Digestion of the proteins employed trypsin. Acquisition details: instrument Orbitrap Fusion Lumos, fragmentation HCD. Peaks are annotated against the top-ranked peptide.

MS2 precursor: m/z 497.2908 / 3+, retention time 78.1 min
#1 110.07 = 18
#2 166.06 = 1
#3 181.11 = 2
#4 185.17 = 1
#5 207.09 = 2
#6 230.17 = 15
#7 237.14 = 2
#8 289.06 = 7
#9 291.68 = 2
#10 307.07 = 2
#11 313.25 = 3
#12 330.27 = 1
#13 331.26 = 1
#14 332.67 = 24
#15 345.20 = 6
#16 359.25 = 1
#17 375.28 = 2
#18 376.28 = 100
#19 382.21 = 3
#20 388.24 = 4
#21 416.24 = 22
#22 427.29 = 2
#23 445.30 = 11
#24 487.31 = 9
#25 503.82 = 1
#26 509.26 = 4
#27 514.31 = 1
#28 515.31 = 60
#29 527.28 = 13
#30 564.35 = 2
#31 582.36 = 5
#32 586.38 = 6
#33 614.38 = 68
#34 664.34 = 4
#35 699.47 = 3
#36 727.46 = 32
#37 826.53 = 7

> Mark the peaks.
376.28 y1, 527.28 y2, 664.34 y3, 332.67 y3²⁺, 382.21 y4²⁺, 345.20 b1, 416.24 b2, 515.31 b3, 614.38 b4, 727.46 b5, 826.53 b6, 359.25 y1-NH3, 509.26 y2-H2O, 388.24 a2, 487.31 a3, 586.38 a4, 699.47 a5, 237.14 int VH, 289.06 int HC[+47.9847], 110.07 Imm-H, 230.17 tag ion

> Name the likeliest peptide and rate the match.
[+229.1629]-DAVVLVHC[+47.9847]K[+229.1629]
Match confidence: very likely

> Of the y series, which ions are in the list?
y1, y2, y3 and y4.

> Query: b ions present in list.
b1, b2, b3, b4, b5 and b6.